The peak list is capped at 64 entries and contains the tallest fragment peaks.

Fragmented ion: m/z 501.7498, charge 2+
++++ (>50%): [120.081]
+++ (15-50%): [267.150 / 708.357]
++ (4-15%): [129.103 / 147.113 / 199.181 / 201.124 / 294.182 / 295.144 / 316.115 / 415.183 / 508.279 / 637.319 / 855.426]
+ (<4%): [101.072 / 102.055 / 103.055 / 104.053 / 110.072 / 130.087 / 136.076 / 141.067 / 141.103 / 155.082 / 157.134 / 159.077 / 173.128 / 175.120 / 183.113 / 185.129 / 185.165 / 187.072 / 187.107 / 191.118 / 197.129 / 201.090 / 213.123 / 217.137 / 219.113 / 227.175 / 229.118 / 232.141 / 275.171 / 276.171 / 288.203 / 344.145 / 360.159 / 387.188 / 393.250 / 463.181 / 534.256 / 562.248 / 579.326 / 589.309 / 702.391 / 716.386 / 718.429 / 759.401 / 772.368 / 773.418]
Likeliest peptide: FFAEDVFK (high)
Modified residues: none
Chemical formula: C50H67N9O13
Calculated monoisotopic mass: 1001.4858 Da
Matched intensity: 74%
Backbone bonds with an ion: 7 of 7
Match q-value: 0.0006
Precursor neutral mass: 1001.485 Da
Labelled peaks: {"immonium E": 102.055, "immonium F": 120.081, "y1-H2O": 129.103, "y1-NH3": 130.087, "y1": 147.113, "internal FA-CO": 191.118, "internal FA": 219.113, "a2": 267.150, "y2-H2O": 276.171, "y2": 294.182, "b2": 295.144, "internal AED": 316.115, "internal EDV": 344.145, "y3": 393.250, "internal AEDV": 415.183, "internal FAED": 463.181, "y4": 508.279, "y5": 637.319, "y6": 708.357, "y7": 855.426}

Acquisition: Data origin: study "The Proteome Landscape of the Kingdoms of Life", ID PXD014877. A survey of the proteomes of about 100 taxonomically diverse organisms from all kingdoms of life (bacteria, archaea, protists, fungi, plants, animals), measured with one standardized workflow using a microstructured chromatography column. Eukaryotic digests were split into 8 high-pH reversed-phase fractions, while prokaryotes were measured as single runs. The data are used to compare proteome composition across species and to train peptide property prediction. Sample conditions: organism: Gallus gallus; fraction: high-pH fraction 7. Digestion of the proteins employed trypsin. Instrument = Q Exactive; fragmentation = HCD.